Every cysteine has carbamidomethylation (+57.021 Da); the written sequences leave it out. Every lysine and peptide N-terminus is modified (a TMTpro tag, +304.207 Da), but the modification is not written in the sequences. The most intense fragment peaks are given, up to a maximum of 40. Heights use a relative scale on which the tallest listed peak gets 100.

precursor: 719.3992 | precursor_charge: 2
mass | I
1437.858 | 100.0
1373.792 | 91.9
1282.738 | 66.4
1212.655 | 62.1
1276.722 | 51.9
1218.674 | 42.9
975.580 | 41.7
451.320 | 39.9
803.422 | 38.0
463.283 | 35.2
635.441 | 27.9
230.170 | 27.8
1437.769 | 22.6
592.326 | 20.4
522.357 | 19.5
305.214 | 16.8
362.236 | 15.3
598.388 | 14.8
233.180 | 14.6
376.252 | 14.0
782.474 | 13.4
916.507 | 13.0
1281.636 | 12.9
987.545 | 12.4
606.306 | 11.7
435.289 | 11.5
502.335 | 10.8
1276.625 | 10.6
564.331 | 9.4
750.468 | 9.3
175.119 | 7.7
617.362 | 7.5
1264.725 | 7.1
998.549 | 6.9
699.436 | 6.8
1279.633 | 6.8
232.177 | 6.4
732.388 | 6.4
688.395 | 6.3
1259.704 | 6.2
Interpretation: ATDM[+15.9949]TFK (highly likely)
Molecular formula: C51[13C]14H106N10[15N]4O19S | Theoretical neutral mass: 1436.7830 Da | Mass error: +0.6 ppm | Share of listed intensity explained: 15% | Bonds covered: 5 of 6 | Neutral mass: 1436.784 Da | Stretches of unproven order: T2-D3
Fragment annotation:
mz,ion
305.214,tag ion
376.252,b1
451.320,y1
564.331,a3
592.326,b3
598.388,y2
699.436,y3
782.474,y4-CH4SO
998.549,y6-CH4SO

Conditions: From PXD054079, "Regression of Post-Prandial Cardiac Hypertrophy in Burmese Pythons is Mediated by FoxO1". The origin of the sample is Python bivittatus. Cleaved with trypsin. The peptides were measured on Q Exactive HF-X. The peak lists were processed by MaxQuant, which moves fragments of known charge to their 1+ m/z.